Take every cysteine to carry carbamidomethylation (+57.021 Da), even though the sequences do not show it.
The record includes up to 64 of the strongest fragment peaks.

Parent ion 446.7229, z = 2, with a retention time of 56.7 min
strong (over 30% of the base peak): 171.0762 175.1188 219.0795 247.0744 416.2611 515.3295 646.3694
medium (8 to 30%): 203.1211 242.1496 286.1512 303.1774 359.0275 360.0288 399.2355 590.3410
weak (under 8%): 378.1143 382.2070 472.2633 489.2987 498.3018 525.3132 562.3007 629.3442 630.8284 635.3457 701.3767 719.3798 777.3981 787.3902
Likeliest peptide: DMMVLQR [99%]
Formula: C36H65N11O11S2 | Calculated mass: 891.4306 Da | Precursor mass error: +0.7 ppm | Share of listed intensity explained: 73% | Backbone bonds with an ion: 5 of 6 | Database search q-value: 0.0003 | Order not shown by the fragments: D1-M2
Fragment assignments: 646.3694 y5 | 219.0795 a2 | 515.3295 y4 | 416.2611 y3 | 247.0744 b2 | 175.1188 y1 | 286.1512 y2-NH3 | 303.1774 y2 | 399.2355 y3-NH3 | 242.1496 int(LQ) | 378.1143 b3 | 498.3018 y4-NH3 | 629.3442 y5-NH3

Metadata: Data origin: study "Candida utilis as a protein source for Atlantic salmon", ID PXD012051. Species sampled: Salmo salar. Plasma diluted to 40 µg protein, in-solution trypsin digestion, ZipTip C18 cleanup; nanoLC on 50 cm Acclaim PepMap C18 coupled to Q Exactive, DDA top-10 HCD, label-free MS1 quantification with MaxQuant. Sample conditions: material: blood plasma. Enzyme used for proteolysis: trypsin. What were the spectra measured on? Q Exactive.